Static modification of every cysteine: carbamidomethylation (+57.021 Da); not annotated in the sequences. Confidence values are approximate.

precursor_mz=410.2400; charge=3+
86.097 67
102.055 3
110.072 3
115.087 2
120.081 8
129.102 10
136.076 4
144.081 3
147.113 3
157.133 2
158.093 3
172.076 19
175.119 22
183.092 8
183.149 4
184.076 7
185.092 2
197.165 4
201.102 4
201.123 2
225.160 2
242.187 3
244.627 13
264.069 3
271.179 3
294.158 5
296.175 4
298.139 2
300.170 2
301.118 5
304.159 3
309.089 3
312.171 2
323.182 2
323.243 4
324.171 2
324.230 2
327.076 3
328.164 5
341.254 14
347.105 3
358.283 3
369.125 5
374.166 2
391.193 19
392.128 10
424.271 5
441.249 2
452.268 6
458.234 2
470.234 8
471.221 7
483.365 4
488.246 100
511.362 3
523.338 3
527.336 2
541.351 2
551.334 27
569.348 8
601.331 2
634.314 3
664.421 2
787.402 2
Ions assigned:
86.10,imm(L/I)
120.08,imm(F)
158.09,y1-NH3
175.12,y1
201.12,int(LS)
244.63,b4²⁺
271.18,y5²⁺
374.17,b3-NH3
391.19,b3
441.25,b8-NH3²⁺
470.23,b4-H2O
471.22,b4-NH3
488.25,b4
541.35,y5
601.33,b5
What it could be: {"DFKPLSLPVGR": 0.70, "something unlisted": 0.30}
Measured neutral mass: 1227.698 Da

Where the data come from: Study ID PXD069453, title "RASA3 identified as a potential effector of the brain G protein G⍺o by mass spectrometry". This one is from Mus musculus. Recorded for this sample: material: whole brain lysate immunoprecipitate; treatment: anti-Gαo IP, GTPγS; dose: 100 µM nucleotide; extract: gel plug in-gel tryptic digest. Enzyme: trypsin. MS/MS acquired on Q Exactive Plus.